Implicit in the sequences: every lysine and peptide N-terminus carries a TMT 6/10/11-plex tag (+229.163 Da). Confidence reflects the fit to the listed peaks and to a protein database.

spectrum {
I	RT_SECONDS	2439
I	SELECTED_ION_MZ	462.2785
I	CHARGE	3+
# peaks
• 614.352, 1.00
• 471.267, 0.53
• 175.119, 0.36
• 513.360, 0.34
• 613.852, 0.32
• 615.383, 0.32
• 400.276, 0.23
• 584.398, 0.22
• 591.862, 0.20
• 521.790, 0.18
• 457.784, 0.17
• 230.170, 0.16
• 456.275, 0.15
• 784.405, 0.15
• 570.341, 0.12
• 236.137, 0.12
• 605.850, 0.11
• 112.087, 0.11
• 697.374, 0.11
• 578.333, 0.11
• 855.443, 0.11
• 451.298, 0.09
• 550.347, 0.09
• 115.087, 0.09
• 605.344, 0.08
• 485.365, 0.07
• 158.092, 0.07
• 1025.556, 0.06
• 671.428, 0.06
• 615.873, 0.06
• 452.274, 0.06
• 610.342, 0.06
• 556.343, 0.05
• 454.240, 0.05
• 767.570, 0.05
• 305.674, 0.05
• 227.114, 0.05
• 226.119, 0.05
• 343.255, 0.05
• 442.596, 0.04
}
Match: LGLASSRPQAR
Probability: 0.99
PTMs: only the fixed ones
Molecular formula: C56[13C]4H106N19[15N]O17
Calculated mass: 1383.8149 Da
Precursor error: -0.9 ppm
Explained intensity: 57%
Protein: Small ribosomal subunit protein uS4 (rpsD, A0A0D6UAV8)
Position in protein: 102-112
Species: Lacticaseibacillus rhamnosus
Observed mass: 1383.814 Da
Labelled peaks:
| m/z | ion |
|---|---|
| 175.119 | y1 |
| 471.267 | y4 |
| 236.137 | y4(2+) |
| 521.790 | y10(2+) |
| 343.255 | b1 |
| 400.276 | b2 |
| 513.360 | b3 |
| 584.398 | b4 |
| 671.428 | b5 |
| 457.784 | b7(2+) |
| 570.341 | b9(2+) |
| 158.092 | y1-17 |
| 454.240 | y4-17 |
| 610.342 | y5-17 |
| 305.674 | y5-17(2+) |
| 697.374 | y6-17 |
| 784.405 | y7-17 |
| 855.443 | y8-17 |
| 1025.556 | y10-17 |
| 485.365 | a3 |
| 456.275 | precursor-18(3+) |
| 226.119 | internal PQ |
| 112.087 | R-17 immonium |
| 230.170 | whole tag |

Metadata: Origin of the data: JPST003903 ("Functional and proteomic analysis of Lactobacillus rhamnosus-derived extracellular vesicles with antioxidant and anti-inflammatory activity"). Origin (species): Lacticaseibacillus rhamnosus. Experimental condition: strain: BS-Pro-8 (KCTC 15876BP); material: bacterial vesicles (extracellular vesicles and cell-derived vesicles, pooled); method: TMT 6-plex, nano-LC C18, Orbitrap Exploris 480; tmt channels: extracellular vesicles and cell-derived vesicles. Proteins were digested with trypsin. The experiment used HCD for fragmentation.